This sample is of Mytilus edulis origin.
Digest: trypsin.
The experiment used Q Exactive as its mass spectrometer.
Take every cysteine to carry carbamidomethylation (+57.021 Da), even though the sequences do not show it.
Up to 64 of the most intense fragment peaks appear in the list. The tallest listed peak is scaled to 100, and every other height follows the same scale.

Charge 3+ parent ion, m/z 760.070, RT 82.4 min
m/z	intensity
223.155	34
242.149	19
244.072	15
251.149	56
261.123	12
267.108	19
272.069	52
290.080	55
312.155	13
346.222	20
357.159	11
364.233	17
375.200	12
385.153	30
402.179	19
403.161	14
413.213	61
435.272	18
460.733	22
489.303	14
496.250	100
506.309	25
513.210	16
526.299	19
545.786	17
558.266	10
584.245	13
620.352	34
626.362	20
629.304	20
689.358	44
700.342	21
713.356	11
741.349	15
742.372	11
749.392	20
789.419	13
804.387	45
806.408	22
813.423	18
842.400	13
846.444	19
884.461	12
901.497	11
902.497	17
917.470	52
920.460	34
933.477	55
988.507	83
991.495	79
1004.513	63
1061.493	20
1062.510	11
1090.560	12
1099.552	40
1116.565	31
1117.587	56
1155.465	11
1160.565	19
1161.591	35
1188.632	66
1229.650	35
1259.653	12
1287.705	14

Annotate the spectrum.
489.30 → y(5)
626.36 → y(6)
789.42 → y(7)
846.44 → y(8)
933.48 → y(9)
1004.51 → y(10)
1117.59 → y(11)
1188.63 → y(12)
1287.71 → y(13)
251.15 → b(2)
364.23 → b(3)
435.27 → b(4)
506.31 → b(5)
620.35 → b(6)
749.39 → b(7)
375.20 → b(7)^2
806.41 → b(8)
920.46 → b(9)
460.73 → b(9)^2
991.50 → b(10)
496.25 → b(10)^2
1090.56 → b(11)
545.79 → b(11)^2
1161.59 → b(12)
346.22 → b(3)-H2O
223.16 → a(2)
242.15 → internal AVA

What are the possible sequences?
HLIAANEGNAVALASGYHLATGK - secure